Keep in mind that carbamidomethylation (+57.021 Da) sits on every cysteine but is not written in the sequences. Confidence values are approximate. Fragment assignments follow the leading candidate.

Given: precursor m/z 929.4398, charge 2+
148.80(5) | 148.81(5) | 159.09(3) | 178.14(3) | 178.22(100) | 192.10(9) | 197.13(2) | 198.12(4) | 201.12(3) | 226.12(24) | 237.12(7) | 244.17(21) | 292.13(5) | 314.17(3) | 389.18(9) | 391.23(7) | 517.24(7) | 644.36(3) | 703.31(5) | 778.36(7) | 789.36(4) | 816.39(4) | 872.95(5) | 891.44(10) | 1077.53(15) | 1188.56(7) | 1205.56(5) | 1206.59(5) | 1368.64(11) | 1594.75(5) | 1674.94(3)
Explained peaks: y_2+ (244.17) | y_8+ (1077.53) | y_10+ (1368.64) | y_7+ (891.44) | internal PQY (389.18) | a_2+ (237.12) | y_9-NH3+ (1188.56) | y_6+ (778.36) | internal PQYQ (517.24) | y_3+ (391.23) | immonium W (159.09)
Match: YTPQYQWLEEEFPK [99%]
Modifications: none; Chemical formula: C89H120N18O26; Error: +1.6 ppm; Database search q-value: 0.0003

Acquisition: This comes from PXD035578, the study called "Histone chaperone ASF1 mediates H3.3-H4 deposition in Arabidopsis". organism=Arabidopsis thaliana. The enzyme used for digestion was trypsin. Peptide fragmentation: HCD.